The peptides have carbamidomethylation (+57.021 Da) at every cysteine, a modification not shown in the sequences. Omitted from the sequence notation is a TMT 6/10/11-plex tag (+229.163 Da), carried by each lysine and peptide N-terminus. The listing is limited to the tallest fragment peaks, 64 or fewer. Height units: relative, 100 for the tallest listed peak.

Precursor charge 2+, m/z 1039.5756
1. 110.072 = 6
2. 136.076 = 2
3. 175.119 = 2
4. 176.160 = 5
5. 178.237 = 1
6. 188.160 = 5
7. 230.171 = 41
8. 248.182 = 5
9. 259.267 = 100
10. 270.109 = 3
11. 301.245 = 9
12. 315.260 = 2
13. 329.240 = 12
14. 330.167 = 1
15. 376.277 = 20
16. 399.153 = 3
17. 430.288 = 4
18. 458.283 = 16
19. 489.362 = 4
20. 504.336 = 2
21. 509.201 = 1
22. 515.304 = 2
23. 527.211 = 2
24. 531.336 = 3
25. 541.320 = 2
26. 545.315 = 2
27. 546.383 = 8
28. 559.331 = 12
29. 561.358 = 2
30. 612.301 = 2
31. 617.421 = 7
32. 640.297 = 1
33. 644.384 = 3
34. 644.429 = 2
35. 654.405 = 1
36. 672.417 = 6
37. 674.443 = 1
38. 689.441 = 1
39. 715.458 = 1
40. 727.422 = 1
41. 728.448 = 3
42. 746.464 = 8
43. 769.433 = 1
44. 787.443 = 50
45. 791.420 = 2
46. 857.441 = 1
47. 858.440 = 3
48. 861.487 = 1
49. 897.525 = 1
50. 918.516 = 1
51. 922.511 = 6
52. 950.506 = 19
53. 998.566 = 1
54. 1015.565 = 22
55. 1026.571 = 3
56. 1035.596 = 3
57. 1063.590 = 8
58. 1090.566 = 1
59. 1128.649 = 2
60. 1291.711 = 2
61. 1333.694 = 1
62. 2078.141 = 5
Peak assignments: 136.076 = imm(Y), 230.171 = intact tag, 270.109 = int PGD, 301.245 = a1, 329.240 = b1, 330.167 = int TLD, 376.277 = y1, 399.153 = int PGDE, 430.288 = a2, 458.283 = b2, 489.362 = y2, 527.211 = int PGDEAG, 531.336 = a3, 541.320 = b3-H2O, 546.383 = y3, 559.331 = b3, 617.421 = y4, 654.405 = b4-H2O, 672.417 = b4, 728.448 = y5-H2O, 746.464 = y5, 769.433 = b5-H2O, 787.443 = b5, 861.487 = y6, 918.516 = y7, 922.511 = a6, 950.506 = b6, 1015.565 = y8, 1035.596 = a7, 1063.590 = b7, 1128.649 = y9, 1291.711 = y10, 2078.141 = parent
Interpretation: VETLDYLPGDEAGIK
Probability correct: 99%
Next best: none
Modifications: only the fixed ones
Elemental formula: C88[13C]8H154N18[15N]2O30
Monoisotopic mass: 2077.1349 Da
Precursor error: +0.8 ppm
Explained intensity: 64%
Species: Bacillus subtilis
Stretches of unproven order: none

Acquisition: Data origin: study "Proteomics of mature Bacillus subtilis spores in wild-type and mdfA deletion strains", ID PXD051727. Organism(s): Bacillus subtilis PY79. Experimental condition: strain: PY79; material: mature spores; extract: high pH reversed-phase peptide fraction; fraction: 3. Protease for the digest: trypsin. Measurements were performed with Orbitrap Fusion as the instrument.